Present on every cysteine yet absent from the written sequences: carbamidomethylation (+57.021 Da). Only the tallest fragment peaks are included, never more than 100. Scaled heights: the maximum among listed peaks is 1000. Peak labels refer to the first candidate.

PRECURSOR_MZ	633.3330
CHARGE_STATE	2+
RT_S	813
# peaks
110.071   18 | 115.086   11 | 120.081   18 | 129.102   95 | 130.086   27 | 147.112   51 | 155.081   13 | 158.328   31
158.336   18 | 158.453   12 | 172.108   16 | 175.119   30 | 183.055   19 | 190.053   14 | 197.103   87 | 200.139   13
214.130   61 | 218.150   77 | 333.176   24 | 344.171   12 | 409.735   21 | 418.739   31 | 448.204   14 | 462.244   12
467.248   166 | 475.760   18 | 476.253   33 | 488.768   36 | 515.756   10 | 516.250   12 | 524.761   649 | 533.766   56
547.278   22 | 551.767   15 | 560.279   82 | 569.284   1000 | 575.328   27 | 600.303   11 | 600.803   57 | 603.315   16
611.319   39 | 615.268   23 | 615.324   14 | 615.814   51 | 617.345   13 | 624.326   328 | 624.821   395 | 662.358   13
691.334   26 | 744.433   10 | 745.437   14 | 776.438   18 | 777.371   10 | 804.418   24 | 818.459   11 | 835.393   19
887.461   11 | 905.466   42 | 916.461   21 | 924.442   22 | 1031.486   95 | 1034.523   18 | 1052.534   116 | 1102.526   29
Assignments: 120.081 (immonium F); 129.102 (y1-18); 130.086 (y1-17); 147.112 (y1); 197.103 (b2-17); 200.139 (y2-18); 214.130 (b2); 218.150 (y2); 333.176 (y3); 344.171 (b3-17); 409.735 (b7(2+)); 448.204 (y4); 462.244 (b4); 467.248 (b8(2+)); 515.756 (b9-18(2+)); 516.250 (b9-17(2+)); 524.761 (b9(2+)); 551.767 (b10-17(2+)); 560.279 (b10(2+)); 575.328 (b5); 624.326 (precursor-18(2+)); 624.821 (precursor-17(2+)); 662.358 (b6); 691.334 (y6); 804.418 (y7); 818.459 (b7); 887.461 (y8-18); 905.466 (y8); 916.461 (b8-17); 1031.486 (b9-17); 1034.523 (y9-18); 1052.534 (y9); 1102.526 (b10-17)
Likeliest peptide: GRFTISRDN[+0.9840]AK
How sure: confident, 99%
Next best: n/a
Mods: deamidation on N9
Chemical formula: C53H88N18O18
Error: -0.8 ppm
Intensity explained: 61%
Bond coverage: 9 of 10
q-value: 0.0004
Observed mass: 1264.651 Da
Residues the ladder does not order: G1-R2

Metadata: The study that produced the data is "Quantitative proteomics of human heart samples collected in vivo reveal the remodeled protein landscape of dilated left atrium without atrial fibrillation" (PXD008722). Species: Homo sapiens. Recorded for this sample: material: right atrium biopsy; clinical group: mitral valve regurgitation; fraction: 3. The protease used was trypsin. For these measurements the instrument was Q Exactive and fragmentation was done by HCD.